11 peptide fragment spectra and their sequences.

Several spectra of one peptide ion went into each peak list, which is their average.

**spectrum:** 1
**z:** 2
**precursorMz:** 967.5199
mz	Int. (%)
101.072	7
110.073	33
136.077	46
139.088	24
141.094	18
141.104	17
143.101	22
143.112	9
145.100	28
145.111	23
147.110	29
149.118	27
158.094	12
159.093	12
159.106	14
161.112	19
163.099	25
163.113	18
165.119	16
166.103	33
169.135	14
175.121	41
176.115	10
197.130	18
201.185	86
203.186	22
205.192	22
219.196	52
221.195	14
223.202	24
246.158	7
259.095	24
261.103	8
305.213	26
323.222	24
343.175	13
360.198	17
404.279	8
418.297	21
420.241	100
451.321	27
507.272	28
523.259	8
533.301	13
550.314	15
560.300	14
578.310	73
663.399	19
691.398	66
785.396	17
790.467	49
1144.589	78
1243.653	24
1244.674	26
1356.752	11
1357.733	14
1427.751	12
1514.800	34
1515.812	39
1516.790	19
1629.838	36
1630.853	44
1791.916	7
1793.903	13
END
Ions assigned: 136.077 (imm(Y)), 158.094 (y1-NH3), 175.121 (y1), 246.158 (y2), 305.213 (intact tag), 343.175 (y3-NH3), 360.198 (y3), 420.241 (b1), 507.272 (b2), 523.259 (int. PVYY), 550.314 (a3), 560.300 (b3-H2O), 578.310 (b3), 663.399 (a4), 691.398 (b4), 785.396 (y6), 790.467 (b5), 1144.589 (y9), 1243.653 (y10), 1244.674 (y10 M+1), 1356.752 (y11), 1357.733 (y11 M+1), 1427.751 (y12), 1514.800 (y13), 1515.812 (y13 M+1)
First choice: (+304.21)-DSAIVPVYYYVNAR (0.99)
Protein match: Periplasmic oligopeptide-binding protein OppA (oppA, P23843)

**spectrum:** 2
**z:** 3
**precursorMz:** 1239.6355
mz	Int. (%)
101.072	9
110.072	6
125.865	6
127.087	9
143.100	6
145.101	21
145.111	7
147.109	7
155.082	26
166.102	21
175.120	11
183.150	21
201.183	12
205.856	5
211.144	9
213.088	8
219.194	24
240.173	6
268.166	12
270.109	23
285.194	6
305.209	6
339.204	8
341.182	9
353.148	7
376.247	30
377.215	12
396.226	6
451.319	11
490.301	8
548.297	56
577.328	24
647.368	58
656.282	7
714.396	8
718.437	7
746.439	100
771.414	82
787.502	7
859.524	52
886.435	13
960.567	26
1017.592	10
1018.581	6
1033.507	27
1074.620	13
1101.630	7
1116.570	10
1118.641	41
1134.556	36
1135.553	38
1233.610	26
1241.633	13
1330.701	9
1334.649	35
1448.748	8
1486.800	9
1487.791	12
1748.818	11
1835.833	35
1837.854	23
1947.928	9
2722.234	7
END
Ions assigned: 101.072 (imm(Q)), 110.072 (imm(H)), 127.087 (int. GP-CO), 155.082 (int. GP), 175.120 (y1), 183.150 (int. PL-CO), 211.144 (int. PL), 213.088 (int. PD), 268.166 (int. GPL), 270.109 (int. PDG), 305.209 (intact tag), 339.204 (int. PLQ), 376.247 (b1), 377.215 (y3), 396.226 (int. GPLQ), 490.301 (y4), 548.297 (b3), 577.328 (y5), 647.368 (b4), 714.396 (y6), 718.437 (a5), 746.439 (b5), 771.414 (y7), 859.524 (b6), 886.435 (y8), 960.567 (b7), 1017.592 (b8), 1018.581 (b8 M+1), 1033.507 (y9), 1116.570 (y10-H2O), 1118.641 (b9), 1134.556 (y10), 1135.553 (y10 M+1), 1233.610 (y11), 1330.701 (b11), 1334.649 (y12), 1486.800 (b13), 1487.791 (b13 M+1), 1748.818 (y16), 1835.833 (y17)
First choice: (+304.21)-AGDVVLTGTPDGVGPLQSGDELTVTFDGHSLTTR (0.99)
Protein match: Oxaloacetate tautomerase YcgM (ycgM, P76004)

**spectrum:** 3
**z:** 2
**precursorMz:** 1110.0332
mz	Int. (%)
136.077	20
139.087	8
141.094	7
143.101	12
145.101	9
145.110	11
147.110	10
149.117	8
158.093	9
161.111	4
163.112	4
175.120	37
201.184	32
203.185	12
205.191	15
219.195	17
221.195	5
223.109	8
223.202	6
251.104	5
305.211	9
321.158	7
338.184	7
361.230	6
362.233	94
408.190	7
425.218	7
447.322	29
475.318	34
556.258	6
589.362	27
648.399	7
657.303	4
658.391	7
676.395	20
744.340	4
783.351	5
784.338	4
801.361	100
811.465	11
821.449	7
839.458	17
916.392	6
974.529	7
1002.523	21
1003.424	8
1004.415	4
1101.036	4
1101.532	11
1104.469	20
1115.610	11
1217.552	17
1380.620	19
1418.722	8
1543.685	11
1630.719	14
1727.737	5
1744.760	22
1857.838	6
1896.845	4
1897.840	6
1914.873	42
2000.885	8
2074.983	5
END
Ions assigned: 136.077 (imm(Y)), 158.093 (y1-NH3), 175.120 (y1), 223.109 (int. SY-CO), 251.104 (int. SY), 305.211 (intact tag), 321.158 (y2-NH3), 338.184 (y2), 362.233 (b1), 408.190 (y3-NH3), 425.218 (y3), 447.322 (a2), 475.318 (b2), 556.258 (y4), 589.362 (b3), 648.399 (a4), 657.303 (y5), 658.391 (b4-H2O), 676.395 (b4), 744.340 (y6), 783.351 (y7-H2O), 784.338 (y7-NH3), 801.361 (y7), 811.465 (a5), 821.449 (b5-H2O), 839.458 (b5), 916.392 (y8), 974.529 (a6), 1002.523 (b6), 1003.424 (y9), 1004.415 (y9 M+1), 1101.036 (p-H2O++), 1101.532 (p-NH3++), 1104.469 (y10), 1115.610 (b7), 1217.552 (y11), 1380.620 (y12), 1418.722 (b10), 1543.685 (y13), 1630.719 (y14), 1727.737 (y15-NH3), 1744.760 (y15), 1857.838 (y16)
First choice: (+304.21)-GINSYYLTSDGSTMSYR (0.99)
Protein match: NADH-quinone oxidoreductase subunit C/D (nuoC, P33599)

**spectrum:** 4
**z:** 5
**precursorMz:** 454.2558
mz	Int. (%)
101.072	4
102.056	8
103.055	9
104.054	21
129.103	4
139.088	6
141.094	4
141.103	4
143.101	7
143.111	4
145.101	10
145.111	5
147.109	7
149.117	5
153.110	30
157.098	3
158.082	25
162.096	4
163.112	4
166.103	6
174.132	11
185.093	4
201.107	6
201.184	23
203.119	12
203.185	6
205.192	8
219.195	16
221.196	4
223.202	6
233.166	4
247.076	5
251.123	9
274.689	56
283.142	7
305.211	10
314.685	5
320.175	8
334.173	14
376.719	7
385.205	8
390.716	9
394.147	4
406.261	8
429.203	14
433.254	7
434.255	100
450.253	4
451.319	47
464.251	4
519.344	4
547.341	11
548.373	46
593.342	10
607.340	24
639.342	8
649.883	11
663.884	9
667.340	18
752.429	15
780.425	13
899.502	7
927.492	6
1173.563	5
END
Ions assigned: 101.072 (imm(Q)), 102.056 (imm(E)), 104.054 (imm(M)), 247.076 (int. MD), 274.689 (y2++), 283.142 (int. PGQ), 305.211 (intact tag), 385.205 (int. PMR), 394.147 (int. FMD), 406.261 (a1), 434.255 (b1), 451.319 (y1), 519.344 (a2), 547.341 (b2), 548.373 (y2), 607.340 (b8++), 663.884 (b9++), 667.340 (int. PMRPGQ)
First choice: (+304.21)-EIPMRPGQLFMDPK(+304.21) (0.90)

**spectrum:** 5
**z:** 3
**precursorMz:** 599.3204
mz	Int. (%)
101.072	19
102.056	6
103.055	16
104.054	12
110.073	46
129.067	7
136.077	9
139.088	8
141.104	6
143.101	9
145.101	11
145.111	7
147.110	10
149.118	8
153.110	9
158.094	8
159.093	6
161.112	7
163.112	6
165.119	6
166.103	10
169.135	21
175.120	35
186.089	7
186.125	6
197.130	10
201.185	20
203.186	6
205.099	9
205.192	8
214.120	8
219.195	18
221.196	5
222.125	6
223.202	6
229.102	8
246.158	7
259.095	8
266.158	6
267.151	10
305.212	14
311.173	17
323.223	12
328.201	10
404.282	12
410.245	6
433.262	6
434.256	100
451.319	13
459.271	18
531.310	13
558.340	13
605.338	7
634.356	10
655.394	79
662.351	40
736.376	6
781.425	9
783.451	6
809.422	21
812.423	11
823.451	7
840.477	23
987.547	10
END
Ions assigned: 101.072 (imm(Q)), 102.056 (imm(E)), 104.054 (imm(M)), 158.094 (y1-NH3), 169.135 (int. PV-CO), 175.120 (y1), 186.089 (int. GQ), 186.125 (int. VN-CO), 197.130 (int. PV), 205.099 (int. FG), 214.120 (int. VN), 229.102 (int. PM), 246.158 (y2), 305.212 (intact tag), 311.173 (int. PVN), 328.201 (y6++), 410.245 (int. PVNV), 434.256 (b1), 459.271 (y4), 531.310 (b2), 558.340 (y5), 634.356 (a3), 655.394 (y6), 662.351 (b3), 781.425 (a4), 783.451 (y7), 809.422 (b4), 823.451 (y8-NH3), 840.477 (y8), 987.547 (y9)
First choice: (+304.21)-EPMFFGQPVNVAR (0.99)
Protein match: Ribonucleoside-diphosphate reductase 1 subunit beta (nrdB, P69924)

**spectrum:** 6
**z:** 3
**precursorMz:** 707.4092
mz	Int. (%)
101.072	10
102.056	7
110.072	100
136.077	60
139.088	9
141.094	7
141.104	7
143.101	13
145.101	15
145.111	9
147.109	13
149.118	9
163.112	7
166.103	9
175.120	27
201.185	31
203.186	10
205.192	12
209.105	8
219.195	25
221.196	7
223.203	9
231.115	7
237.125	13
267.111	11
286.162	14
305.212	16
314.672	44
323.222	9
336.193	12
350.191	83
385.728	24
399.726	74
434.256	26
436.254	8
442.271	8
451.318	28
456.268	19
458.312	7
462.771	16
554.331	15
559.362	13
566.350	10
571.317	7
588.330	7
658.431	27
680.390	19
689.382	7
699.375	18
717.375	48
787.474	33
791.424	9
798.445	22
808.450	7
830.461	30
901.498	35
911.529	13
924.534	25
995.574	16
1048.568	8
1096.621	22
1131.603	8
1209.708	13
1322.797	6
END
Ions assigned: 102.056 (imm(E)), 110.072 (imm(H)), 175.120 (y1), 209.105 (int. AH), 267.111 (int. HE), 286.162 (b2++), 305.212 (intact tag), 314.672 (b3++), 350.191 (b4++), 385.728 (y7-NH3++), 399.726 (b5++), 434.256 (b1), 456.268 (b6++), 458.312 (y4), 462.771 (y8++), 554.331 (b8-H2O++), 559.362 (y5), 571.317 (b2), 658.431 (y6), 699.375 (b4), 787.474 (y7), 798.445 (b5), 911.529 (b6), 924.534 (y8), 995.574 (y9), 1096.621 (y10), 1209.708 (y11), 1322.797 (y12)
First choice: (+304.21)-EHGAVILTAHEVTGLIR (0.99)
Protein match: Anaerobic glycerol-3-phosphate dehydrogenase subunit A (glpA, P0A9C0)

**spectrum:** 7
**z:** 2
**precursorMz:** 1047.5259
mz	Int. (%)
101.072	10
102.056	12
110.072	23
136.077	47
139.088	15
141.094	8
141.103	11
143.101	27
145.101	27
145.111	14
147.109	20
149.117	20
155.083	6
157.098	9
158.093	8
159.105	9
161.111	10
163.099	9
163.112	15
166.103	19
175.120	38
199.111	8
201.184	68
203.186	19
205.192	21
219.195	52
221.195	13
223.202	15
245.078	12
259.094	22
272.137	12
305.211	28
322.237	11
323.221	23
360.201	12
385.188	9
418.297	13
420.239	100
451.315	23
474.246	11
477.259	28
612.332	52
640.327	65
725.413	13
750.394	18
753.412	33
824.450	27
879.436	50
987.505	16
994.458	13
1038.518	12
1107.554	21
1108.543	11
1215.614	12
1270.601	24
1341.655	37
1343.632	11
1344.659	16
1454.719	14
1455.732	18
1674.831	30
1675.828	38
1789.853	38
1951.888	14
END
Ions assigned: 102.056 (imm(E)), 136.077 (imm(Y)), 158.093 (y1-NH3), 175.120 (y1), 245.078 (int. DE), 272.137 (y2-NH3), 305.211 (intact tag), 360.201 (y3), 420.239 (b1), 474.246 (y4), 477.259 (b2), 612.332 (a3), 640.327 (b3), 725.413 (a4), 750.394 (y6), 753.412 (b4), 824.450 (b5), 879.436 (y7), 987.505 (b6), 994.458 (y8), 1038.518 (p-H2O++), 1107.554 (y9), 1108.543 (y9 M+1), 1215.614 (b8), 1270.601 (y10), 1341.655 (y11), 1344.659 (b9), 1454.719 (y12), 1455.732 (y12 M+1), 1674.831 (y14), 1675.828 (y14 M+1)
First choice: (+304.21)-DGYIAYIDELYNANR (0.99)
Protein match: S-adenosylmethionine decarboxylase proenzyme (speD, P0A7F6)

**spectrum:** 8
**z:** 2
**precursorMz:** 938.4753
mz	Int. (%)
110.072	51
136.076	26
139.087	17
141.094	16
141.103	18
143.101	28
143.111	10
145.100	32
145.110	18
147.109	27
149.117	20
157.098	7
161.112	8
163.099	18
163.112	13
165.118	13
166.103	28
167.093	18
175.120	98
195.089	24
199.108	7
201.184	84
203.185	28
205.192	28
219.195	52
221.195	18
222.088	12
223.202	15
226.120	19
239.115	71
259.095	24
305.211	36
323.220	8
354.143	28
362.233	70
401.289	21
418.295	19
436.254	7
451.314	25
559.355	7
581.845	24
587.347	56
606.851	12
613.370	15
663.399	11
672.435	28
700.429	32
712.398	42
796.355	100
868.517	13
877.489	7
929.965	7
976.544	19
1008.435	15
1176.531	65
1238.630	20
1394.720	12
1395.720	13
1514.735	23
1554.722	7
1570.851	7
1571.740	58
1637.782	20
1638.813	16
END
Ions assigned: 175.120 (y1), 305.211 (intact tag), 362.233 (b1), 436.254 (int. PQLP), 559.355 (a3), 587.347 (b3), 672.435 (a4), 700.429 (b4), 796.355 (y6), 868.517 (b6), 929.965 (p-NH3++), 1008.435 (y8), 1176.531 (y10), 1514.735 (y13)
First choice: (+304.21)-GPQLPAPN(+0.98)MLMMDR (0.90)
Protein match: 3-hydroxydecanoyl-[acyl-carrier-protein] dehydratase (fabA, P0A6Q3)

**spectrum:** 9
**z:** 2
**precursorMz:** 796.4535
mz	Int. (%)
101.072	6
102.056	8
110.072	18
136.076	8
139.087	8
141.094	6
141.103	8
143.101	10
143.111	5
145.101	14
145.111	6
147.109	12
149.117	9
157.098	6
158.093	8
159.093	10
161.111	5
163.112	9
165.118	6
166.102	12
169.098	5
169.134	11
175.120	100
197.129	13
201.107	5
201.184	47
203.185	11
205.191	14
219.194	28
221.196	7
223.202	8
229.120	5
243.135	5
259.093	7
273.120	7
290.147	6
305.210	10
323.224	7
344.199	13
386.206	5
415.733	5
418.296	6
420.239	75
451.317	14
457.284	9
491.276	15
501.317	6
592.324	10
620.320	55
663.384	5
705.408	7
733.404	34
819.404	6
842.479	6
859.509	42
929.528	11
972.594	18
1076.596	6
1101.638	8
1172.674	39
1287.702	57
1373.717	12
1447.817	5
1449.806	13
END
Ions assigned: 102.056 (imm(E)), 158.093 (y1-NH3), 169.134 (int. PV-CO), 175.120 (y1), 197.129 (int. PV), 229.120 (int. LD), 243.135 (int. EI), 273.120 (y2-NH3), 290.147 (y2), 305.210 (intact tag), 344.199 (int. PVF), 386.206 (y3-NH3), 420.239 (b1), 457.284 (int. IPVF), 491.276 (b2), 592.324 (a3), 620.320 (b3), 663.384 (y5), 705.408 (a4), 733.404 (b4), 842.479 (y7-NH3), 859.509 (y7), 929.528 (b6), 972.594 (y8), 1076.596 (b7), 1101.638 (y9), 1172.674 (y10)
First choice: (+304.21)-DAEIPVFLLDR (0.99)
Protein match: Galactofuranose-binding protein YtfQ (ytfQ, P39325)

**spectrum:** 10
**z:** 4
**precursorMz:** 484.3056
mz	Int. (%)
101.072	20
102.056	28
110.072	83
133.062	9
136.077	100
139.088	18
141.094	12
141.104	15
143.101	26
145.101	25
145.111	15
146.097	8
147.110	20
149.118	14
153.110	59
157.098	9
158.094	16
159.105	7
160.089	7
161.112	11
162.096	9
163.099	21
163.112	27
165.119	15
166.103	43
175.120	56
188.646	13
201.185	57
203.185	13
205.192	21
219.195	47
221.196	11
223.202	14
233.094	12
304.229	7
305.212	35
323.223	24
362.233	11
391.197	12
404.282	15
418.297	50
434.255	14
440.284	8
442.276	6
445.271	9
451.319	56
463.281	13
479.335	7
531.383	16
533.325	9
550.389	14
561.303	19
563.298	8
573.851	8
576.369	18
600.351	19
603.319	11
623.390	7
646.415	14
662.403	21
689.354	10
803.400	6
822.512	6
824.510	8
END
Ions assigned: 101.072 (imm(Q)), 158.094 (y1-NH3), 175.120 (y1), 305.212 (intact tag), 362.233 (b1), 445.271 (b2-H2O), 463.281 (b2), 573.851 (y7++), 576.369 (b3), 600.351 (y5), 623.390 (y8++)
First choice: (+304.21)-GTLIVNK(+304.21)PQSLR (0.90)
Protein match: Glutathione synthetase (gshB, P04425)

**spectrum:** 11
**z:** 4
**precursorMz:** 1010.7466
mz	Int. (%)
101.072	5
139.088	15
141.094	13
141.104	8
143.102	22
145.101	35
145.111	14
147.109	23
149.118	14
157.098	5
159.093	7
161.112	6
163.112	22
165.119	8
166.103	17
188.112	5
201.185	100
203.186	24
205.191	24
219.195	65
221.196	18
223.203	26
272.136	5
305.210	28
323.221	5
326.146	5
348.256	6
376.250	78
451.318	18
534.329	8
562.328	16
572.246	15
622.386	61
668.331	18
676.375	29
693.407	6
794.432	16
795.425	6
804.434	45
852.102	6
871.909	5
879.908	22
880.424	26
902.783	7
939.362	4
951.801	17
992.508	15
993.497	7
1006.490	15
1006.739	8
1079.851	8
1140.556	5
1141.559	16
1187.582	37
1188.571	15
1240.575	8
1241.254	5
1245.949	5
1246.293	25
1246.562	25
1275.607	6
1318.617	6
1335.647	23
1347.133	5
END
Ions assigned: 101.072 (imm(Q)), 159.093 (imm(W)), 305.210 (intact tag), 326.146 (int. PGGN), 348.256 (a1), 376.250 (b1), 451.318 (y1), 534.329 (a2), 562.328 (b2), 622.386 (y3), 668.331 (y11++), 676.375 (b3), 794.432 (y5), 795.425 (y5 M+1), 804.434 (b4), 879.908 (b13++), 880.424 (b13++ M+1), 951.801 (y22+++), 992.508 (y7-H2O), 993.497 (y7-NH3), 1006.490 (p-NH3++++), 1006.739 (p-NH3++++ M+1), 1187.582 (b8), 1188.571 (b8 M+1), 1318.617 (y11-NH3), 1335.647 (y11)
First choice: (+304.21)-AWNQPGNN(+0.98)GQDRDPWGSSK(+304.21)PGGNSEGN(+0.98)GNK(+304.21) (0.85); alternatively (+304.21)-AWNQPGN(+0.98)NGQDRDPWGSSK(+304.21)PGGNSEGN(+0.98)GNK(+304.21) (0.05)
Protein match: Modulator of FtsH protease HflK (hflK, P0ABC7)

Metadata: Taxon: Escherichia coli. Method used for fragmentation: HCD.